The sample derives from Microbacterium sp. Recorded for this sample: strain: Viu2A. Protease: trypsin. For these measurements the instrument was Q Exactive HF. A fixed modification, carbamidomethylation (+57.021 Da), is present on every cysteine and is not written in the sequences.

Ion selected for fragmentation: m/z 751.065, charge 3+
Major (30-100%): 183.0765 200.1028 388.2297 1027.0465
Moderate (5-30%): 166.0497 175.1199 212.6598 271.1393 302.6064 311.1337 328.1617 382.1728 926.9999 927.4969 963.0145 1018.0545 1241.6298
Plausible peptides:
#1 AQQAAVDAVRPGITAAEVDAAAR	probable, 90%
Mods: none | Share of listed intensity explained: 72% | Cleavages seen: 5 of 22 | Precursor neutral mass: 2250.173 Da | Order not shown by the fragments: A1-Q2, A5-D19
Annotation:
175.1199,y1
183.0765,b2-NH3
200.1028,b2
271.1393,int. QAA
311.1337,b3-NH3
328.1617,b3
382.1728,b4-NH3
388.2297,y4
926.9999,y19++
927.4969,y19++ 13C